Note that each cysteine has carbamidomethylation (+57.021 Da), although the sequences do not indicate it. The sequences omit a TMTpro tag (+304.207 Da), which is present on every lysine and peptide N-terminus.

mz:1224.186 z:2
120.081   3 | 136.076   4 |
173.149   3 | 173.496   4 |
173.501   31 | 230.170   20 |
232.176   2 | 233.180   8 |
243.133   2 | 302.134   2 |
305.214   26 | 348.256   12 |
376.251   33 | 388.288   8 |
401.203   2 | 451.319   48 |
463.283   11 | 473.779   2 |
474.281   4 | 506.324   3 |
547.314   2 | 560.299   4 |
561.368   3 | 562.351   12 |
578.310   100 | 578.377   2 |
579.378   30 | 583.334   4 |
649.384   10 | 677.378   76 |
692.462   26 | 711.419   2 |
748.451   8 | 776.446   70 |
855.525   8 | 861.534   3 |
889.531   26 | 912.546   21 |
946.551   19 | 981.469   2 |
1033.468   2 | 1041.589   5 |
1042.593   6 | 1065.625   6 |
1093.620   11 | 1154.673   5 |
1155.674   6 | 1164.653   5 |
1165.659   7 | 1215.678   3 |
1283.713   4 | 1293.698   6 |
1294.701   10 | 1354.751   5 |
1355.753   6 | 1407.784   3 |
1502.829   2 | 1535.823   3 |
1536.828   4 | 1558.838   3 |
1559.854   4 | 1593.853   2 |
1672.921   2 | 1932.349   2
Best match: ASDVVLGFAELEGYLQK [near certain]
Modified residues: only the fixed ones; Calculated mass: 2446.3605 Da; Share of listed intensity explained: 85%; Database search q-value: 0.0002; From protein: Galactose mutarotase (Galm, Q66HG4); Protein positions: 52-68
Peak labels:
120.081   3 = F immonium | 136.076   4 = Y immonium |
173.149   3 = unknown | 173.496   4 = unknown |
173.501   31 = unknown | 230.170   20 = unknown |
232.176   2 = unknown | 233.180   8 = unknown |
243.133   2 = int(EL) | 302.134   2 = int(SDV) |
305.214   26 = tag ion | 348.256   12 = a1 |
376.251   33 = b1 | 388.288   8 = unknown |
401.203   2 = int(SDVV) | 451.319   48 = y1 |
463.283   11 = b2 | 473.779   2 = unknown |
474.281   4 = unknown | 506.324   3 = unknown |
547.314   2 = unknown | 560.299   4 = b3-H2O |
561.368   3 = y2-H2O | 562.351   12 = y2-NH3 |
578.310   100 = b3 | 578.377   2 = unknown |
579.378   30 = y2 | 583.334   4 = unknown |
649.384   10 = a4 | 677.378   76 = b4 |
692.462   26 = y3 | 711.419   2 = unknown |
748.451   8 = a5 | 776.446   70 = b5 |
855.525   8 = y4 | 861.534   3 = a6 |
889.531   26 = b6 | 912.546   21 = y5 |
946.551   19 = b7 | 981.469   2 = unknown |
1033.468   2 = unknown | 1041.589   5 = y6 |
1042.593   6 = y6 iso1 | 1065.625   6 = a8 |
1093.620   11 = b8 | 1154.673   5 = y7 |
1155.674   6 = y7 iso1 | 1164.653   5 = b9 |
1165.659   7 = b9 iso1 | 1215.678   3 = parent-NH3(2+) |
1283.713   4 = y8 | 1293.698   6 = b10 |
1294.701   10 = b10 iso1 | 1354.751   5 = y9 |
1355.753   6 = y9 iso1 | 1407.784   3 = unknown |
1502.829   2 = unknown | 1535.823   3 = b12 |
1536.828   4 = b12 iso1 | 1558.838   3 = y11 |
1559.854   4 = y11 iso1 | 1593.853   2 = unknown |
1672.921   2 = unknown | 1932.349   2 = unknown

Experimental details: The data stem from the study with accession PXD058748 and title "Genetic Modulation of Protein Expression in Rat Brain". The sample material stems from Rattus norvegicus. Sample details: material: whole brain. Proteolytic enzyme: trypsin. The mass spectrometer used was Orbitrap Fusion, with HCD as the fragmentation method.